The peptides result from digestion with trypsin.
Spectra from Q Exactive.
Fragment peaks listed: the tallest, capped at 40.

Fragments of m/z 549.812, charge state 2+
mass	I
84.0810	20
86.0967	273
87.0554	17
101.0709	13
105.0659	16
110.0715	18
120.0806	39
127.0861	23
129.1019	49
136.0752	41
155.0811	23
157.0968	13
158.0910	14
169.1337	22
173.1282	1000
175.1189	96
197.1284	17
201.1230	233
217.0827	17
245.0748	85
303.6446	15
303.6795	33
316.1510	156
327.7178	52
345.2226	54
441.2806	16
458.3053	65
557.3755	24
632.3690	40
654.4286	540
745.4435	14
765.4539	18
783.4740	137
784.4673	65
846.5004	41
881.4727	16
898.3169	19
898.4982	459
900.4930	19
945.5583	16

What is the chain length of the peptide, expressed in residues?
10 residues.

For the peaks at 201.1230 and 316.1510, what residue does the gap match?
Difference 115.0280, in line with aspartate (D) (residue mass 115.0269).

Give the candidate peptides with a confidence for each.
SIDEPVIGLR (confidence 0.99)

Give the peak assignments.
173.1282 → a2
654.4286 → y6
898.4982 → y8
86.0967 → imm(L/I)
201.1230 → b2
316.1510 → b3
783.4740 → y7
175.1189 → y1
245.0748 → DE internal
458.3053 → y4
345.2226 → y3
327.7178 → y6^2
557.3755 → y5
169.1337 → PV-CO internal
765.4539 → y7-H2O
197.1284 → PV internal
217.0827 → DE-CO internal
441.2806 → y4-NH3
881.4727 → y8-NH3
158.0910 → y1-NH3

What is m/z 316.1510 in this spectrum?
You are looking at b3 at m/z 316.1510, which corresponds to the first 3 residues (SID), charge 1+.

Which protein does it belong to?
Cytochrome d ubiquinol oxidase subunit I (cydA_3, A0AAE8NG91, Burkholderia cepacia), residues 301 to 310; it is shared, with other genes numbering 12.